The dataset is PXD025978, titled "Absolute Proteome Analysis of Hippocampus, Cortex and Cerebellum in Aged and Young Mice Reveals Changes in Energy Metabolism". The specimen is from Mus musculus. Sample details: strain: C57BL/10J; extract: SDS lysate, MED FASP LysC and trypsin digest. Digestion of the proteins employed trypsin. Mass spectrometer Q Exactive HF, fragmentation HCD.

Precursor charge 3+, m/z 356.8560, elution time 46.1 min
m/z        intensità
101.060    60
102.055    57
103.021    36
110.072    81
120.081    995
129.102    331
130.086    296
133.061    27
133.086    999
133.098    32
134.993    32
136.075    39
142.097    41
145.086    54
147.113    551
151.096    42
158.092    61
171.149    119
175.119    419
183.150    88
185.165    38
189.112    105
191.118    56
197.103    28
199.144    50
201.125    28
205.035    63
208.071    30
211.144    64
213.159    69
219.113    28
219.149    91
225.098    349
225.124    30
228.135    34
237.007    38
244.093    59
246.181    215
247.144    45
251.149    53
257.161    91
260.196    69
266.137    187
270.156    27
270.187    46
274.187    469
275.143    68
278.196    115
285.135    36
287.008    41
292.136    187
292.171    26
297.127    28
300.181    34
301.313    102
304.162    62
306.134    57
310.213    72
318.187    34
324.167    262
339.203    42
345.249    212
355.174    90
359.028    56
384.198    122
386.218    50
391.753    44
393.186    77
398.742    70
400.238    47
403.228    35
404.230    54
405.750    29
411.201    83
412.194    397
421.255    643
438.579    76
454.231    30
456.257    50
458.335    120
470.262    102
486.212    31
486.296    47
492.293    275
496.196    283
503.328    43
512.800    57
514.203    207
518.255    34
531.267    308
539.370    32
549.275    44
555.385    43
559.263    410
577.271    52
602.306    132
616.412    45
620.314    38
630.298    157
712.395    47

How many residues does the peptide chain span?
9 residues.

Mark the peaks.
175.119: y1 +R
274.187: y2 +V
421.255: y3 +F
492.293: y4 +A
470.262: y8 2+
577.271: b5
158.092: y1-NH3
257.161: y2-NH3
404.230: y3-NH3
355.174: b3-H2O
412.194: b4-H2O
559.263: b5-H2O
630.298: b6-H2O
102.055: a1
549.275: a5
120.081: imm(F)

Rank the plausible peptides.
{"ESRGFAFVR": "98%"}